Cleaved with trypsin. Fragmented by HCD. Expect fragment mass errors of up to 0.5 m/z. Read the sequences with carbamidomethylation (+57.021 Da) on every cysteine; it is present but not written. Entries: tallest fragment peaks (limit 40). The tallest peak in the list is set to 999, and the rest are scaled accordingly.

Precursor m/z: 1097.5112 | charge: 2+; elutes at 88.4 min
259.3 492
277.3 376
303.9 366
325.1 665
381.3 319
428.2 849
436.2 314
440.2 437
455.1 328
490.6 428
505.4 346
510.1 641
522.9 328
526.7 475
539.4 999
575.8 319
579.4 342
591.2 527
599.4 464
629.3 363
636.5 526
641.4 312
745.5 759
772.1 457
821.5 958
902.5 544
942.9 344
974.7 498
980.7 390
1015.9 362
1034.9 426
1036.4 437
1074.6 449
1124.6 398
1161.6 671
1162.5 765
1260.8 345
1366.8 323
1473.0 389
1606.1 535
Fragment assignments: b(8) (821.5) | y(7) (745.5) | y(11) (1161.6) | b(2)-H2O (259.3) | y(10) (1074.6) | y(14) (1473.0) | b(2) (277.3) | y(12) (1260.8)
Likeliest peptide: FEMGDAAVLVSVN[+0.9840]DGPNNTSR (uncertain)